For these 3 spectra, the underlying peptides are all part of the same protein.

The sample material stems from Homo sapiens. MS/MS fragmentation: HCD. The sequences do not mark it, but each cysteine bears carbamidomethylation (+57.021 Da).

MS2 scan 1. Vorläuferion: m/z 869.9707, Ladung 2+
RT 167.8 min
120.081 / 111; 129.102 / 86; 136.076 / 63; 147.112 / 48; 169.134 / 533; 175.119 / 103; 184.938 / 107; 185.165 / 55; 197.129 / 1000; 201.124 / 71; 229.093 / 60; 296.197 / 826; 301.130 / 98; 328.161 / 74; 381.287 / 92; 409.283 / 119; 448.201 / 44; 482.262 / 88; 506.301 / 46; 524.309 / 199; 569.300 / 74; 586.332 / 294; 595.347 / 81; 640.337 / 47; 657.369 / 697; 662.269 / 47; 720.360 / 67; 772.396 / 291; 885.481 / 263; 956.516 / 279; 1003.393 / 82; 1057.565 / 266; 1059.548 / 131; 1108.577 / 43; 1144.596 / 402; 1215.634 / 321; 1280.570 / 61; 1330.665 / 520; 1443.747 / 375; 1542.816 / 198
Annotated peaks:
y1: 175.119
y5: 586.332
y6: 657.369
y7: 772.396
y8: 885.481
y9: 956.516
y10: 1057.565
y11: 1144.596
y12: 1215.634
y13: 1330.665
y14: 1443.747
y15: 1542.816
b2: 197.129
b3: 296.197
b4: 409.283
b5: 524.309
b6: 595.347
y5-NH3: 569.300
y6-NH3: 640.337
b5-H2O: 506.301
a2: 169.134
a4: 381.287
Best candidate: PVVIDASTAIDAPSNLR
Confidence: 99%

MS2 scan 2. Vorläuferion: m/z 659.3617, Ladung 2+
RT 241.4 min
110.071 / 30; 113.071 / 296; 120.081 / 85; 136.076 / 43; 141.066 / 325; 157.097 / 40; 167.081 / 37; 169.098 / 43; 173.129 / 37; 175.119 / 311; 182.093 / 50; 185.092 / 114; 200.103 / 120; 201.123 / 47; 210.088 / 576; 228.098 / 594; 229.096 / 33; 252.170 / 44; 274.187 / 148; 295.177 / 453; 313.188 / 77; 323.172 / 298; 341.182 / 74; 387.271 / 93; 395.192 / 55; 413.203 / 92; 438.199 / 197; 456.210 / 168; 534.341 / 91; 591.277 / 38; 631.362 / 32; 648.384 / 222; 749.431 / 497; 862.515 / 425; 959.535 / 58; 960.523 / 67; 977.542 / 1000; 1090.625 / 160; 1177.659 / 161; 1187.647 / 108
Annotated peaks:
y1: 175.119
y2: 274.187
y3: 387.271
y4: 534.341
y5: 648.384
y6: 749.431
y7: 862.515
y8: 977.542
y9: 1090.625
y10: 1177.659
b1: 141.066
b2: 228.098
b3: 341.182
b4: 456.210
y5-NH3: 631.362
y8-H2O: 959.535
y8-NH3: 960.523
b2-H2O: 210.088
b3-H2O: 323.172
b4-H2O: 438.199
a1: 113.071
a2: 200.103
a3: 313.188
int. SI-CO: 173.129
int. SI: 201.123
immonium F: 120.081
Best candidate: [+43.0058]-PSIDLTNFLVR
Confidence: 99%

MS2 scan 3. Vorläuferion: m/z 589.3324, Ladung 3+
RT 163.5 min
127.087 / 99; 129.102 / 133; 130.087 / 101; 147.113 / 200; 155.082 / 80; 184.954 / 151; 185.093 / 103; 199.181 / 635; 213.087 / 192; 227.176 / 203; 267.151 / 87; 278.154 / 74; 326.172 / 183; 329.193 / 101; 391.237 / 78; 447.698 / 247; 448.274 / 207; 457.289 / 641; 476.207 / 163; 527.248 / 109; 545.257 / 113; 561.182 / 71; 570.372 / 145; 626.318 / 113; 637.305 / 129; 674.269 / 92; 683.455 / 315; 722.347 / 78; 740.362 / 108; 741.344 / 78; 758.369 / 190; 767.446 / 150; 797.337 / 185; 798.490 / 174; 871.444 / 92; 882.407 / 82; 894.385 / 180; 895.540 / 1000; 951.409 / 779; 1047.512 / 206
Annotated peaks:
y1: 147.113
y4: 457.289
y5: 570.372
y6: 683.455
y7: 798.490
y8: 895.540
y8++: 448.274
b2: 185.093
b6: 545.257
b8: 758.369
b9: 871.444
y1-H2O: 129.102
y1-NH3: 130.087
y7-NH3++: 391.237
b6-H2O: 527.248
b7-H2O: 626.318
b8-H2O: 740.362
b8-NH3: 741.344
int. PG-CO: 127.087
int. PG: 155.082
int. LL-CO: 199.181
int. PD: 213.087
int. LL: 227.176
int. IPD: 326.172
Best candidate: PSTATSVNIPDLLPGRK
Confidence: 99%

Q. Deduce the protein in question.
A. Fibronectin (FN1, P02751).